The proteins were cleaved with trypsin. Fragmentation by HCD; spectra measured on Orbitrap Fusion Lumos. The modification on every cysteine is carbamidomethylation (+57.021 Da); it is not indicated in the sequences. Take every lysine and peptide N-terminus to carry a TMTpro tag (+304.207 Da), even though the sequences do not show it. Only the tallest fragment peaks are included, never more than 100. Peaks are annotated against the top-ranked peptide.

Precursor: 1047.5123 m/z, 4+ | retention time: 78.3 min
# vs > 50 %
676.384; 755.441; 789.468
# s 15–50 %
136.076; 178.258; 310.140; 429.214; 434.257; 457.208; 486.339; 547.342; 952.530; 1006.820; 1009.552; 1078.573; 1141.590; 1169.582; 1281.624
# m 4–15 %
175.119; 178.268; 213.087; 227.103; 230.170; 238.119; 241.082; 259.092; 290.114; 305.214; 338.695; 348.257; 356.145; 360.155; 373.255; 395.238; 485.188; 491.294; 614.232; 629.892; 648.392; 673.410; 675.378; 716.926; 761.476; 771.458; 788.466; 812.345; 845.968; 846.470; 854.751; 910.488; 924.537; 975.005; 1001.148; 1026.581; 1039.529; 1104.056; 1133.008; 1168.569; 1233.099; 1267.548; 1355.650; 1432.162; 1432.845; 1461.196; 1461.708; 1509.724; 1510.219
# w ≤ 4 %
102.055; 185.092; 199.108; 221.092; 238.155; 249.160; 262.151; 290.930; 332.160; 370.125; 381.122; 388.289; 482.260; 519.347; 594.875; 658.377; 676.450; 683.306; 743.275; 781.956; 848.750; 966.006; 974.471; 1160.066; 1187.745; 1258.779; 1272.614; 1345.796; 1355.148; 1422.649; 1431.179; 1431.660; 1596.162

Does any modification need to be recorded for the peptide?
The answer is no.

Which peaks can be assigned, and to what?
ion	m/z
y(1) +R	175.119
y(3) +VV	373.255
y(4) +I	486.339
y(7) +PGD	755.441
y(8) +K	1187.745
y(9) +A	1258.779
y(9)++	629.892
y(10)++ +S	673.410
y(11) +S	1432.845
y(11)++	716.926
y(13)++ +EE	845.968
y(14)++ +E	910.488
y(15)++ +E	975.005
y(16)++ +E	1039.529
y(17)++ +E	1104.056
y(18)++ +E	1168.569
y(19)++ +E	1233.099
y(20)++ +P	1281.624
y(20)+++	854.751
y(21)++ +F	1355.148
y(23)++ +PD	1461.196
y(23)+++	974.471
y(24)++ +P	1509.724
y(24)+++	1006.820
b(1) +E	434.257
b(2) +I	547.342
b(3) +E	676.384
b(4) +L	789.468
b(5) +Y	952.530
b(6) +G	1009.552
b(7) +C	1169.582
y(15)-H2O++	966.006
y(18)-NH3++	1160.066
y(20)-H2O++	1272.614
b(4)-H2O	771.458
a(2)	519.347
a(3)	648.392
a(4)	761.476
a(5)	924.537
a(7)	1141.590
int. PD-CO	185.092
int. PE-CO	199.108
int. PD	213.087
int. YG	221.092
int. PE	227.103
int. EE-H2O	241.082
int. EE	259.092
int. PPD	310.140
int. PEE	356.145
int. PDF	360.155
int. YGC	381.122
int. PPDF	457.208
int. PGDIV	482.260
int. PEEE	485.188
int. PEEEE	614.232
int. PPDFPE	683.306
int. PEEEEE	743.275
imm. E	102.055
imm. Y	136.076
intact tag	305.214
y(13)++ iso1	846.470
y(21)++ iso1	1355.650
y(23)++ iso1	1461.708
y(24)++ iso1	1510.219

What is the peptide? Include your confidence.
EIELYGCPPDFPEEEEEEEESSAKPGDIVVR (prob. 0.99)

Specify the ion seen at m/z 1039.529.
You are looking at y(16)++ at m/z 1039.529, which corresponds to the last 16 residues (EEEEESSAKPGDIVVR), charge 2+.